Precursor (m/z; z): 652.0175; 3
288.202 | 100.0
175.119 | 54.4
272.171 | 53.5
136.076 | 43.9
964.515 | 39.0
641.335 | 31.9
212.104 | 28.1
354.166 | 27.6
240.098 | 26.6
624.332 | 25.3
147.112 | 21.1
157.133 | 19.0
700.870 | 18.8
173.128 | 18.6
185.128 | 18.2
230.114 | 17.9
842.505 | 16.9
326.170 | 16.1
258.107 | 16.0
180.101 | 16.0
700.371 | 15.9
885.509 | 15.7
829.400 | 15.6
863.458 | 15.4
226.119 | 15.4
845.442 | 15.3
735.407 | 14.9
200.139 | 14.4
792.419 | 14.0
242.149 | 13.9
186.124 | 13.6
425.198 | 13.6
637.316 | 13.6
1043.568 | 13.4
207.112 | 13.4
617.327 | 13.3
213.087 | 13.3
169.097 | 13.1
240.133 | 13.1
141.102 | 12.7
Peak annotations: 175.119: y1 +R | 288.202: y2 +L | 735.407: y6 | 863.458: y7 +Q | 964.515: y8 +T | 700.371: y11^2 +SYK(+57.02) | 792.419: y13^2 +AL | 258.107: b2 +QE | 845.442: y7-18 | 240.098: b2-18 | 354.166: b3-17 | 425.198: b4-17 | 624.332: b6-18 | 230.114: a2 | 157.133: int(IA-28) | 185.128: int(IA) | 186.124: int(GK) | 136.076: immonium Y | 700.870: y11^2 13C
Candidate peptides:
  QEIALSYK(+57.02)TQFGKDLR (moderate)
Observed mass: 1953.031 Da

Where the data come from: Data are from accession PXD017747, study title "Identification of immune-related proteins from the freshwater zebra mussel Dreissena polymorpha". The sample was obtained from Dreissena polymorpha. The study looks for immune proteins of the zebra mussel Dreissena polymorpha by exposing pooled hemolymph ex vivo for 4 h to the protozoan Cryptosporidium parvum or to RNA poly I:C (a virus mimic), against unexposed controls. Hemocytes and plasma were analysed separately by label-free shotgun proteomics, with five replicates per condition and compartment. The protease used was trypsin. MS/MS acquired on Q Exactive HF.